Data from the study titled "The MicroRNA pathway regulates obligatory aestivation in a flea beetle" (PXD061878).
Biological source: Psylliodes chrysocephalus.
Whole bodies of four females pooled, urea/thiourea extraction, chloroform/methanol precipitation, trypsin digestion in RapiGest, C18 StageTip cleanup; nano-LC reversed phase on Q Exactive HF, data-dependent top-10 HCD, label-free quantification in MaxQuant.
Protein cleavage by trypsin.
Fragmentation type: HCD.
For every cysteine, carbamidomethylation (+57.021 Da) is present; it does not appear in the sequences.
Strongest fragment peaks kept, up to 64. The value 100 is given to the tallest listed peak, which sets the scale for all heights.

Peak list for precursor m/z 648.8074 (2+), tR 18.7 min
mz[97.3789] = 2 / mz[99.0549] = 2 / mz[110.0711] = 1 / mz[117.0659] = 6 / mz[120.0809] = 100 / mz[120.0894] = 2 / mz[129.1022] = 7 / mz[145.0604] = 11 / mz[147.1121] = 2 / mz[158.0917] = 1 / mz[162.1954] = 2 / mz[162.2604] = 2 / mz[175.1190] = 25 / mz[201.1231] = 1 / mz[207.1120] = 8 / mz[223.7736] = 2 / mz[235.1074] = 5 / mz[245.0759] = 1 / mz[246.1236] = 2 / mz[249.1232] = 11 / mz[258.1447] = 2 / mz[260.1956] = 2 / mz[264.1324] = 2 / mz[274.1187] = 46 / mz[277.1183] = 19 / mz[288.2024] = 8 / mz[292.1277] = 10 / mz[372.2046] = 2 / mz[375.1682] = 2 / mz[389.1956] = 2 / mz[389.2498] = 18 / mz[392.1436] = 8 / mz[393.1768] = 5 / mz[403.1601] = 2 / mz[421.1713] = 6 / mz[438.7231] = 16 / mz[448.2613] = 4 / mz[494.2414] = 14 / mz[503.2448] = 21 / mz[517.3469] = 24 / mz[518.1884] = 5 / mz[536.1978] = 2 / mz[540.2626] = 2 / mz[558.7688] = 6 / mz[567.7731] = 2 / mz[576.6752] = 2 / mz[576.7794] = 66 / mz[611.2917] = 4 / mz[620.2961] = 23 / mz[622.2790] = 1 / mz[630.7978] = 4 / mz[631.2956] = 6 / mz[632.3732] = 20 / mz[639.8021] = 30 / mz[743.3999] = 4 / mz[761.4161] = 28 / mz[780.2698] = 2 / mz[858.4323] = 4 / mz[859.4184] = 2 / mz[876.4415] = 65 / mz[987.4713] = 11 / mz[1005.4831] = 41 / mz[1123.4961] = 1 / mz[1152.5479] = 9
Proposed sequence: GSFEDEDKTLR
Certainty: 0.99
Mods: none
Bond coverage: 10 of 10
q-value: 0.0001
Protein match: Trifunctional enzyme subunit alpha, mitochondrial (PSYICH_LOCUS4018, A0A9P0CMP8)
Location: 660-670
Observed mass: 1295.600 Da
Ion assignments:
- a(2)+, 117.0659
- Imm-F, 120.0809
- b(2)+, 145.0604
- y(1)-NH3+, 158.0917
- y(1)+, 175.1190
- internal-SF-CO, 207.1120
- internal-SF, 235.1074
- internal-ED, 245.0759
- internal-FE-CO, 249.1232
- a(3)+, 264.1324
- b(3)-H2O+, 274.1187
- internal-FE, 277.1183
- y(2)+, 288.2024
- b(3)+, 292.1277
- y(6)-H2O++, 372.2046
- y(3)+, 389.2498
- internal-FED, 392.1436
- a(4)+, 393.1768
- b(4)-H2O+, 403.1601
- b(4)+, 421.1713
- y(7)++, 438.7231
- y(8)-H2O++, 494.2414
- y(8)++, 503.2448
- y(4)+, 517.3469
- b(5)-H2O+, 518.1884
- b(5)+, 536.1978
- y(9)-H2O++, 567.7731
- y(9)++, 576.7794
- y(10)-H2O++, 611.2917
- y(10)++, 620.2961
- y(5)+, 632.3732
- parent-H2O++, 639.8021
- y(6)-H2O+, 743.3999
- y(6)+, 761.4161
- b(7)+, 780.2698
- y(7)-H2O+, 858.4323
- y(7)-NH3+, 859.4184
- y(7)+, 876.4415
- y(8)-H2O+, 987.4713
- y(8)+, 1005.4831
- y(9)+, 1152.5479